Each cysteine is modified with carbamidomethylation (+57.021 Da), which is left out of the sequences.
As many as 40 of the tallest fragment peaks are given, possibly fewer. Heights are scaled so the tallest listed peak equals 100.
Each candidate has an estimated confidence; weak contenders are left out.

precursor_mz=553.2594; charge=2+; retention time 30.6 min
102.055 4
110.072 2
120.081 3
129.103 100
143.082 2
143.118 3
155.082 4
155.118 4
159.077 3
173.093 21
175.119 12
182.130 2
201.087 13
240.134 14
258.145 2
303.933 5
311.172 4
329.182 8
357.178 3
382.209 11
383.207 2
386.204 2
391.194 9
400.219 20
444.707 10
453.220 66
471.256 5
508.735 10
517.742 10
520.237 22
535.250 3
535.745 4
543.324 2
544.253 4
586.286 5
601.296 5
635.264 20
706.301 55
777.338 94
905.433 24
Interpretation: AEKAADESER (99%)
Precursor error: -0.4 ppm
Precursor neutral mass: 1104.504 Da
Specificity: one end was not made by the enzyme
Peak annotations:
102.055 4 E immonium
110.072 2 ?
120.081 3 ?
129.103 100 ?
143.082 2 int. AA
143.118 3 ?
155.082 4 ?
155.118 4 ?
159.077 3 ?
173.093 21 a2
175.119 12 y1
182.130 2 ?
201.087 13 b2
240.134 14 int. EK-H2O
258.145 2 int. EK
303.933 5 ?
311.172 4 b3-H2O
329.182 8 b3
357.178 3 ?
382.209 11 b4-H2O
383.207 2 ?
386.204 2 int. KAAD
391.194 9 y3
400.219 20 b4
444.707 10 y8-NH3++
453.220 66 y8++
471.256 5 b5
508.735 10 y9-H2O++
517.742 10 y9++
520.237 22 y4
535.250 3 ?
535.745 4 ?
543.324 2 ?
544.253 4 precursor-H2O++
586.286 5 b6
601.296 5 ?
635.264 20 y5
706.301 55 y6
777.338 94 y7
905.433 24 y8

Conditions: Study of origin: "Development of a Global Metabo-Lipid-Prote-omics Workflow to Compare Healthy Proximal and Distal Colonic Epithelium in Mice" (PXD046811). The sample derives from Mus musculus. Recorded for this sample: genotype: wild type; health: healthy. Protein digestion was performed with trypsin. Spectra were recorded on Q Exactive HF-X using HCD fragmentation.